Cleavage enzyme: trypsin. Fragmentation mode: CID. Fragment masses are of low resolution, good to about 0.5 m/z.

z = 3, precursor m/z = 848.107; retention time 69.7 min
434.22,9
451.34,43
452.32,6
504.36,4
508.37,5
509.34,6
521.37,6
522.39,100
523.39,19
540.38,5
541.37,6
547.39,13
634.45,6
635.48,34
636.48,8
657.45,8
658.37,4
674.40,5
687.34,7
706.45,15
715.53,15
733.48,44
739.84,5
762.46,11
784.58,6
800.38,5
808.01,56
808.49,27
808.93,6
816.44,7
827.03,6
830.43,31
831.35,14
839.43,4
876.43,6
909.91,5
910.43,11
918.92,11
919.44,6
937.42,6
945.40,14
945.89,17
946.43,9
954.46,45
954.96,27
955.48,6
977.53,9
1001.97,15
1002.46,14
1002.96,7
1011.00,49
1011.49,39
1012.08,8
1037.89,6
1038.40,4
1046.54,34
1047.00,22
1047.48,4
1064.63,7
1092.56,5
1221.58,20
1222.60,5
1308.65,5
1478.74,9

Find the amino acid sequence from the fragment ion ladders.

The neutral mass calculated from the precursor m/z 848.107 and charge 3+ is 2541.299 Da.

In the y series, reading runs from the C-terminus and begins at water plus a proton (19.018):
y1 451.34: +432.32 = K(+304.21)
y2 522.39: +71.05 = A
y3 635.48: +113.09 = L/I
y4 706.45: +70.97 = A
y? 1064.63: +358.18 = a gap of unknown composition
From the final y ion to the full peptide (MH+): 1477.68 = a gap of unknown composition

b series, N-terminal end first, starting from the mass of a proton (1.007):
b1 434.22: +433.21 = E with the terminal +304.21
b2 547.39: +113.17 = L/I
b3 634.45: +87.06 = S
b4 762.46: +128.01 = Q
b5 876.43: +113.97 = N
b6 977.53: +101.10 = T
b7 1092.56: +115.03 = D
b8 1221.58: +129.02 = E
b9 1308.65: +87.07 = S
b11 1478.74: +170.09 = a gap, perhaps A + V, or G + L/I

These steps get as far as [+304.2071]-ELSQNTDES[gap 170.09][gap 358.18]ALAK[+304.2071], leaving the gaps open. Mass does not tell L from I, so L stands for either.

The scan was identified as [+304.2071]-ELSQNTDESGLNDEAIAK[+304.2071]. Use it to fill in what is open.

170.09: GL, 170.106 by calculation
358.18: NDE, 358.112 by calculation
Whole peptide: calculated 2541.306 Da, measured 2541.299.

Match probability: 99%
Fragment annotation: 522.39: y2, 1011.00: b16++, 954.46: b15++, 451.34: y1, 1046.54: b17++, 635.48: y3, 1221.58: b8, 523.39: y2 M+1, 1001.97: b16-H2O++, 706.45: y4, 945.40: b15-H2O++, 547.39: b2, 762.46: b4, 918.92: b14++, 977.53: b6, 1478.74: b11, 434.22: b1, 636.48: y3 M+1, 1064.63: y7, 876.43: b5, 634.45: b3, 452.32: y1 M+1, 909.91: b14-H2O++, 1308.65: b9, 674.40: b10-H2O++, 1222.60: b8 M+1, 739.84: b11++, 1092.56: b7, 504.36: y2-H2O